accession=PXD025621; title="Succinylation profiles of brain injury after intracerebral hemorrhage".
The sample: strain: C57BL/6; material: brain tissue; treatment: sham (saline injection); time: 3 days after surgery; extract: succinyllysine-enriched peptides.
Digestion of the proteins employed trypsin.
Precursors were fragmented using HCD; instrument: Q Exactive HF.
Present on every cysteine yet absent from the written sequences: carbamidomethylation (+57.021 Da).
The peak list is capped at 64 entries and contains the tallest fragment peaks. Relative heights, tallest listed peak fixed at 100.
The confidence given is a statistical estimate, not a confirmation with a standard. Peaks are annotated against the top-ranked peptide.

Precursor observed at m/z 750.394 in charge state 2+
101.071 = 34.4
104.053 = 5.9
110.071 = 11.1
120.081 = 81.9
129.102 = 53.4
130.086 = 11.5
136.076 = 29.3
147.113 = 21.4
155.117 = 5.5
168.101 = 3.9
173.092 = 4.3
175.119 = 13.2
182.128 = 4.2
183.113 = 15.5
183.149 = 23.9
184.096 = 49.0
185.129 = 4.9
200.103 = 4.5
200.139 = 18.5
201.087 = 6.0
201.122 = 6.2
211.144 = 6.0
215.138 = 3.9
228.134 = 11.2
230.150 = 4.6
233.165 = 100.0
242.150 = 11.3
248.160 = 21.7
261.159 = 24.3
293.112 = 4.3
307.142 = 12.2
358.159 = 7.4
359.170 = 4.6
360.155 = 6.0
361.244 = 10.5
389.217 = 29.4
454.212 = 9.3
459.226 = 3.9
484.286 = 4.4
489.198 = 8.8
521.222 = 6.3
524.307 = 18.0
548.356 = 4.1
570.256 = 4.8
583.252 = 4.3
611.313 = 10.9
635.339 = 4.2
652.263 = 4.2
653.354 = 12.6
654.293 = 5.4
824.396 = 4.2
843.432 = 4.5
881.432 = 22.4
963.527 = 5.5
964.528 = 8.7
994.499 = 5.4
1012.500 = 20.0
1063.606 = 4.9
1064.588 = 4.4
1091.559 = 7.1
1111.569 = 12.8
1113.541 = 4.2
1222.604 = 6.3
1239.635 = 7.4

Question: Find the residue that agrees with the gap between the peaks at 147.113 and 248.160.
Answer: A gap of 101.047 fits threonine (T), residue mass 101.048.

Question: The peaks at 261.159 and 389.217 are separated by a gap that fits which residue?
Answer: Taking the difference yields 128.058, in agreement with glutamine (Q), residue mass 128.059.

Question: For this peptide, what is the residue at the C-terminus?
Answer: Residue: lysine (K).

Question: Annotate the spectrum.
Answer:
m/z 147.113: y1
m/z 248.160: y2
m/z 361.244: y3
m/z 524.307: y4
m/z 653.354: y5
m/z 1012.500: y7
m/z 1111.569: y8
m/z 1239.635: y9
m/z 261.159: b2
m/z 389.217: b3
m/z 129.102: y1-H2O
m/z 130.086: y1-NH3
m/z 230.150: y2-H2O
m/z 635.339: y5-H2O
m/z 994.499: y7-H2O
m/z 1222.604: y9-NH3
m/z 611.313: y9-H2O++
m/z 233.165: a2
m/z 200.139: int QV-CO
m/z 215.138: int LT
m/z 228.134: int QV
m/z 242.150: int IQ
m/z 293.112: int EY
m/z 358.159: int K(+100.02)E
m/z 360.155: int MK(+100.02)
m/z 459.226: int VMK(+100.02)
m/z 489.198: int MK(+100.02)E
m/z 521.222: int K(+100.02)EY
m/z 652.263: int MK(+100.02)EY
m/z 101.071: immonium Q
m/z 104.053: immonium M
m/z 120.081: immonium F
m/z 136.076: immonium Y

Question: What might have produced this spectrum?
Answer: FIQVMK(+100.02)EYLTK (90%)

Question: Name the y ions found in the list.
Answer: y1, y2, y3, y4, y5, y7, y8 and y9.

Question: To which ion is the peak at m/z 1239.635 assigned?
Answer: At m/z 1239.635: y9, corresponding to the last 9 residues (QVMKEYLTK), charge 1+.

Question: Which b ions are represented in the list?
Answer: b2 and b3.

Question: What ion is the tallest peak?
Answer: The peak at m/z 233.165 is the ion a2, which here means the first 2 residues (FI), charge 1+, minus CO.